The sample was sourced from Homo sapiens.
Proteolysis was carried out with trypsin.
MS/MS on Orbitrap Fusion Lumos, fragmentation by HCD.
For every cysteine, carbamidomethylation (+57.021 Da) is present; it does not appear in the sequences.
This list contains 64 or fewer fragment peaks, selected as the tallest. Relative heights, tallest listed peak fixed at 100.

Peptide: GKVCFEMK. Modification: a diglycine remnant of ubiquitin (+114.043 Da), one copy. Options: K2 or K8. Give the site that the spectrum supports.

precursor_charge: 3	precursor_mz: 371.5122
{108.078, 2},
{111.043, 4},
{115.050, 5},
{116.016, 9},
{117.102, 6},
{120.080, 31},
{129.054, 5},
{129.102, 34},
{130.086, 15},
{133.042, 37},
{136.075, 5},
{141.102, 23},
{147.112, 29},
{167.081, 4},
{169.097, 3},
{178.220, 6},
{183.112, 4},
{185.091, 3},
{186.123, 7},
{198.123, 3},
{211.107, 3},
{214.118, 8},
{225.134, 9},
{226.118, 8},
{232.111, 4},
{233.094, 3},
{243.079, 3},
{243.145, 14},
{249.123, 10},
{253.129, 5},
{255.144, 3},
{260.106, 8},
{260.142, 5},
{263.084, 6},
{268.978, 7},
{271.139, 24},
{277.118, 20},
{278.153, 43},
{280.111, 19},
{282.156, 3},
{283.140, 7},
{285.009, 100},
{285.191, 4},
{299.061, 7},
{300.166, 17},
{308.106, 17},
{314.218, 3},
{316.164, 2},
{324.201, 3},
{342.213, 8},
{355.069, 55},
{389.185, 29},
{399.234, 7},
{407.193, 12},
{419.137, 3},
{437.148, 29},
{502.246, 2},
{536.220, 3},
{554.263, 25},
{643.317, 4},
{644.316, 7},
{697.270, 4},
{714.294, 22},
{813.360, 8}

GK[GG]VCFEMK, modified at K2. A fit to y(1) at 147.112, y(2) at 278.153 and y(4) at 554.263 is obtained with K2 and not with K8.

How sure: 99%
Fragment matches: 120.080 = imm(F) | 129.102 = y(1)-H2O | 130.086 = y(1)-NH3 | 133.042 = imm(C(cam)) | 147.112 = y(1) | 260.142 = y(2)-H2O | 278.153 = y(2) | 282.156 = b(2)-H2O | 283.140 = b(2)-NH3 | 300.166 = b(2) | 389.185 = y(3)-H2O | 399.234 = b(3) | 407.193 = y(3) | 419.137 = int. CFE-H2O | 437.148 = int. CFE | 502.246 = int. K[GG]VC | 536.220 = int. VCFE | 554.263 = y(4) | 697.270 = y(5)-NH3 | 714.294 = y(5) | 813.360 = y(6)